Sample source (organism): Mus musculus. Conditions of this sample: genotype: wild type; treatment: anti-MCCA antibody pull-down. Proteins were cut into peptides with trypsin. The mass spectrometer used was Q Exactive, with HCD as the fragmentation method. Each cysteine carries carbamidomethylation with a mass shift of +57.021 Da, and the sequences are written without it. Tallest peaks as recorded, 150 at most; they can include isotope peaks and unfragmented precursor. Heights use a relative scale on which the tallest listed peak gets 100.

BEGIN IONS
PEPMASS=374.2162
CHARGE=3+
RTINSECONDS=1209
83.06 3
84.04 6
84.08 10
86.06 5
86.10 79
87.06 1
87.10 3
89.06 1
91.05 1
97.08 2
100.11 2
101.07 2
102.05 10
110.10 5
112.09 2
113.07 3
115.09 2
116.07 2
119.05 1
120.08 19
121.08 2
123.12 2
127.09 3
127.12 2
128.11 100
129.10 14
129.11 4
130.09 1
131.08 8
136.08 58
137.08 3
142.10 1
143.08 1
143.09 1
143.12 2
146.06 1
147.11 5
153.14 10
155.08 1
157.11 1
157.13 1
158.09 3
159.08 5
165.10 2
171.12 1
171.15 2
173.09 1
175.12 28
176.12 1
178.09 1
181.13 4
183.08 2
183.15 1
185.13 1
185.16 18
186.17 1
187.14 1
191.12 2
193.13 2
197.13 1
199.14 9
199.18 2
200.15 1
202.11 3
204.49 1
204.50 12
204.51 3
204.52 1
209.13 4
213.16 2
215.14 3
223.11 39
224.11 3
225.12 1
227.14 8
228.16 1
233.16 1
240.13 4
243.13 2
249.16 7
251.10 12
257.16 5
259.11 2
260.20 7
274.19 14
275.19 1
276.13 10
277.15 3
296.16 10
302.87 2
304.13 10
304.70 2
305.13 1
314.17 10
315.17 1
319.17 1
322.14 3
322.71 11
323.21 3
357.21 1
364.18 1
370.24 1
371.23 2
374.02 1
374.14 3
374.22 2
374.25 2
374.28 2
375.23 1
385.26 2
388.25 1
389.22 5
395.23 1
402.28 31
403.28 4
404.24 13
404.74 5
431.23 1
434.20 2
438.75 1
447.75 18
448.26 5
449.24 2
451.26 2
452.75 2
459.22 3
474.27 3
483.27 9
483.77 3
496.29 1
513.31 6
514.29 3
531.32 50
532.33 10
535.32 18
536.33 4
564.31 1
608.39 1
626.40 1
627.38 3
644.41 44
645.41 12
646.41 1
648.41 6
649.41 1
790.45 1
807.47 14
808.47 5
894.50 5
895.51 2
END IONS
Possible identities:
1. (ac)-LASYLEKVR (90%)
PTMs: acetylation on the N-terminus | Monoisotopic mass: 1119.6288 Da | Error: -1.8 ppm | Protein match: Keratin, type I cuticular Ha5 (Krt35, Q497I4) | Residues: 108-116 | Precursor neutral mass: 1119.627 Da | Order taken from the database: none
Assignments:
- y1, 175.12
- y2, 274.19
- y3, 402.28
- y4, 531.32
- y5, 644.41
- y5²⁺, 322.71
- y6, 807.47
- y6²⁺, 404.24
- y7, 894.50
- y7²⁺, 447.75
- y8²⁺, 483.27
- b2, 227.14
- b3, 314.17
- y1-H2O, 157.11
- y1-NH3, 158.09
- y2-NH3, 257.16
- y3-NH3, 385.26
- y3-NH3²⁺, 193.13
- y4-H2O, 513.31
- y4-NH3, 514.29
- y5-H2O, 626.40
- y5-NH3, 627.38
- y6-NH3, 790.45
- y6-H2O²⁺, 395.23
- y7-H2O²⁺, 438.75
- y8-H2O²⁺, 474.27
- b2-H2O, 209.13
- b3-H2O, 296.16
- b4-H2O, 459.22
- a1, 128.11
- a2, 199.14
- parent³⁺, 374.22
- internal-AS-CO, 131.08
- internal-AS, 159.08
- internal-LE-CO, 215.14
- internal-SY-CO, 223.11
- internal-LE-H2O, 225.12
- internal-LE, 243.13
- internal-YL-CO, 249.16
- internal-SY, 251.10
- internal-YL, 277.15
- internal-ASY-H2O, 304.13
- internal-ASY, 322.14
- internal-EKV, 357.21
- internal-SYL, 364.18
- internal-LEK, 371.23
- immonium E-H2O, 84.04
- immonium K-NH3, 84.08
- immonium L/I, 86.10
- immonium E, 102.05
- immonium R-NH3, 112.09
- immonium Y, 136.08
- immonium L/I iso1, 87.10
- a1 iso1, 129.11
- immonium Y iso1, 137.08
- y1 iso1, 176.12
- a2 iso1, 200.15
- internal-SY-CO iso1, 224.11
- y2 iso1, 275.19
- internal-ASY-H2O iso1, 305.13
- b3 iso1, 315.17
- y5²⁺ iso1, 323.21
- y3 iso1, 403.28
- y6²⁺ iso1, 404.74
- y7²⁺ iso1, 448.26
- y8²⁺ iso1, 483.77
- y4 iso1, 532.33
- y5 iso1, 645.41
- y5 iso2, 646.41
- y6 iso1, 808.47
- y7 iso1, 895.51